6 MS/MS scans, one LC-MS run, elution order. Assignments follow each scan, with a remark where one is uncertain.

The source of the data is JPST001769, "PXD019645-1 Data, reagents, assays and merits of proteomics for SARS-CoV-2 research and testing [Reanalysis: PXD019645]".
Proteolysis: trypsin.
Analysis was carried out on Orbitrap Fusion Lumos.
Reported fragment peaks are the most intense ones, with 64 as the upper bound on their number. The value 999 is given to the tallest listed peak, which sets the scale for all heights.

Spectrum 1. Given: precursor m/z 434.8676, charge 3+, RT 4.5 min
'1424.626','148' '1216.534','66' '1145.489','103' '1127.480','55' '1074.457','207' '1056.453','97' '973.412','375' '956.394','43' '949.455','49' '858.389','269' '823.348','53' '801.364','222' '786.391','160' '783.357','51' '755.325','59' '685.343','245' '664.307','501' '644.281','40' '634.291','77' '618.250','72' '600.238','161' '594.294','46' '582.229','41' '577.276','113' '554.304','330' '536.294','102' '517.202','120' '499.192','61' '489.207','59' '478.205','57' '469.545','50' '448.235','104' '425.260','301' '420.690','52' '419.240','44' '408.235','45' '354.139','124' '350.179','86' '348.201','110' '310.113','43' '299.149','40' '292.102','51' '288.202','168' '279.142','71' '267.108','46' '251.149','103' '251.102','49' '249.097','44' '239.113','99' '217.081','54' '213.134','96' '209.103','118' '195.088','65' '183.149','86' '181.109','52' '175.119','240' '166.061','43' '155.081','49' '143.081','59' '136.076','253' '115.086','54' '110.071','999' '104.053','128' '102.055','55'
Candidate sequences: none found

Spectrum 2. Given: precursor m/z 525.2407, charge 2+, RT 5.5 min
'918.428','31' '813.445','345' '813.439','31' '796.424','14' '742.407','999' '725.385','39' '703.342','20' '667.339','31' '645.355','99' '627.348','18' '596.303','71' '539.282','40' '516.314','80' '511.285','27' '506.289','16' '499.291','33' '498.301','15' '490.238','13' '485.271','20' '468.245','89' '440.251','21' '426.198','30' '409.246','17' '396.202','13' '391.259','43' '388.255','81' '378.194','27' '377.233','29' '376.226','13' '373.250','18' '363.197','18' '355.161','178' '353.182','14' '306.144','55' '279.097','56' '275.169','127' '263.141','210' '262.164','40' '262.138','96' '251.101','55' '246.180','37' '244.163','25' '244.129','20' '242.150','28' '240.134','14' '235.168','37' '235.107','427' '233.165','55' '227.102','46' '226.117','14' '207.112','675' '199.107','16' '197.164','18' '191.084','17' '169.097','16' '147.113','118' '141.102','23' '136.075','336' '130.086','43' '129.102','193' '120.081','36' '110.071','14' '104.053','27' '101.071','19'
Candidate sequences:
  MSQNVDMPK, medium, 70%
Annotated peaks: y1 = 147.113; y2 = 244.163; y4 = 490.238; y6 = 703.342; y8 = 918.428; y1-H2O = 129.102; y1-NH3 = 130.086; a2 = 191.084; imm(Q) = 101.071; imm(M) = 104.053

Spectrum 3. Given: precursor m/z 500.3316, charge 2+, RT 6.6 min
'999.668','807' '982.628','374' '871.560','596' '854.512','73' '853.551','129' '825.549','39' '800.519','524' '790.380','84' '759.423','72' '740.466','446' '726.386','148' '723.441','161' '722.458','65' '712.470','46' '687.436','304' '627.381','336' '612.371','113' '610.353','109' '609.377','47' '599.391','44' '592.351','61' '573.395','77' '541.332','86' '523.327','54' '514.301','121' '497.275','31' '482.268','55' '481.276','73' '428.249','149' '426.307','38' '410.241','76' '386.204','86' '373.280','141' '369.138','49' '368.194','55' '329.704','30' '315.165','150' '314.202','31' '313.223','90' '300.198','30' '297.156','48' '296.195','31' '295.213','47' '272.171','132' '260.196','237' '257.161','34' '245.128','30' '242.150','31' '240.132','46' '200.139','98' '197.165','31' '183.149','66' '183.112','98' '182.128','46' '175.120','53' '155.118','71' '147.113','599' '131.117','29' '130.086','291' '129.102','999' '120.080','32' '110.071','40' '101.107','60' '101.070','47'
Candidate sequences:
  KAGLLEKLK, fairly high, 85%
Annotated peaks: y1 = 147.113; y2 = 260.196; y7 = 800.519; y8 = 871.560; b2 = 200.139; b3 = 257.161; b6 = 612.371; b7 = 740.466; b8 = 853.551; y1-H2O = 129.102; y1-NH3 = 130.086; b2-H2O = 182.128; b2-NH3 = 183.112; b3-NH3 = 240.132; b7-H2O = 722.458; b7-NH3 = 723.441; a1 = 101.107; a7 = 712.470; a8 = 825.549; AGL internal = 242.150

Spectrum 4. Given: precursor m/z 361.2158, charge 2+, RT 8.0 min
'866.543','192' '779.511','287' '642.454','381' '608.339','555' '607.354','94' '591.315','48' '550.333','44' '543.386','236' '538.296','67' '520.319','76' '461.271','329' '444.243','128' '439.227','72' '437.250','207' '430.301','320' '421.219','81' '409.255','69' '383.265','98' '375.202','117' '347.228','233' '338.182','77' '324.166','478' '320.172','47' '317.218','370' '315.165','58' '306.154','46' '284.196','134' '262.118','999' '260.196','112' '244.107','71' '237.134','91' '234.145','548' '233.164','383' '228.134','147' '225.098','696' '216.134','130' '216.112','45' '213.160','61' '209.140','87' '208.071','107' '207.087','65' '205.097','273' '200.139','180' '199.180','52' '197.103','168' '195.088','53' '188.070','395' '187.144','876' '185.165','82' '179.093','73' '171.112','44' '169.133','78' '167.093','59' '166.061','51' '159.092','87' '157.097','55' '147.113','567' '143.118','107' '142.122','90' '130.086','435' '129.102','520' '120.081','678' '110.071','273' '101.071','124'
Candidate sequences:
  VGAFSLK, low, 40%
Annotated peaks: y1 = 147.113; y2 = 260.196; y3 = 347.228; b2 = 157.097; b3 = 228.134; b4 = 375.202; y1-NH3 = 130.086; a2 = 129.102; a3 = 200.139; imm(F) = 120.081

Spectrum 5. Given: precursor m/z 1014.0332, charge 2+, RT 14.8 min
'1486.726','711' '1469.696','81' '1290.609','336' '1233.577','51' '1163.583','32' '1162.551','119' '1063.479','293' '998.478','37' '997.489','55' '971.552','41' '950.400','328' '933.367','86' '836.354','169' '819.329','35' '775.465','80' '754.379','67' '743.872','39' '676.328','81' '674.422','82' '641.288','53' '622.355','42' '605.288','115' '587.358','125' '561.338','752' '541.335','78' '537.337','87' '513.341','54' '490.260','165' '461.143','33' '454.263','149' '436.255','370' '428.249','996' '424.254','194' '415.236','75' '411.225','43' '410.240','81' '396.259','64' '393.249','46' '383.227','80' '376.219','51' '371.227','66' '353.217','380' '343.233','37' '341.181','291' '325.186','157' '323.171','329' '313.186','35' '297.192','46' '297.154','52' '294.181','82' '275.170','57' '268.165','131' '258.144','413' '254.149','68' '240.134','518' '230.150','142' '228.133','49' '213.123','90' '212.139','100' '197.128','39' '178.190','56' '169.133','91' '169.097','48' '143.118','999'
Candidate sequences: not identified

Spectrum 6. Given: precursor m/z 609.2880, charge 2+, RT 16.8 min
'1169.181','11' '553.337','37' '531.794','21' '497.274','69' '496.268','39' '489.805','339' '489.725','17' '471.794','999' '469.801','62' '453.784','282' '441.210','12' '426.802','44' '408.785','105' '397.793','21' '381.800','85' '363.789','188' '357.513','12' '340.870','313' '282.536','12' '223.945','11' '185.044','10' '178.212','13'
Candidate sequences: unknown